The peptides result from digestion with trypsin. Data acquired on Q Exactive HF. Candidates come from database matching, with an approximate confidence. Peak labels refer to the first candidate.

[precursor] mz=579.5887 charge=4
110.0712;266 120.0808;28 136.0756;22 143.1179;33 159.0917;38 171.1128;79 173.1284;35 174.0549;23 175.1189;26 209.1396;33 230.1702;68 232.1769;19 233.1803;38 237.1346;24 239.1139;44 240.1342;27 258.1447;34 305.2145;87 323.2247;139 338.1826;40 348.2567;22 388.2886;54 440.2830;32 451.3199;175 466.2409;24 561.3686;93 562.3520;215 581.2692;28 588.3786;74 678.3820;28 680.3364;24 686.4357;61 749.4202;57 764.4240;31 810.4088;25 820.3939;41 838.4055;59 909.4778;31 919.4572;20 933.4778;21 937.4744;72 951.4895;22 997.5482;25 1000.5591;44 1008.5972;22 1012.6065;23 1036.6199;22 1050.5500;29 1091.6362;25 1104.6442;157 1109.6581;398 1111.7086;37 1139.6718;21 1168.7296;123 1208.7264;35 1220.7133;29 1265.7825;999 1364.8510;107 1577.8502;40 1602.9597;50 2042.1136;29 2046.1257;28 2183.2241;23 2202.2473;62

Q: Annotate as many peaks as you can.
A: y1 451.3199 | y5 1111.7086 | y6 1168.7296 | y7 1265.7825 | y8 1364.8510 | y10 1602.9597 | y16 2202.2473 | b2 171.1128 | b3 258.1447 | b9 951.4895 | b10 1050.5500 | b3-H2O 240.1342 | b9-H2O 933.4778 | a2 143.1179 | internal HV-CO 209.1396 | internal HV 237.1346 | internal TH 239.1139 | internal THV 338.1826 | internal NITH 466.2409 | Imm-H 110.0712 | tag ion 305.2145

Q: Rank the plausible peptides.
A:
1. IGSLDNITHVPGGGNK(tmtpro)K(tmtpro) [0.99]

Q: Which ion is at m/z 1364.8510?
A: The peak at m/z 1364.8510 is y8: the last 8 residues (VPGGGNKK), charge 1+.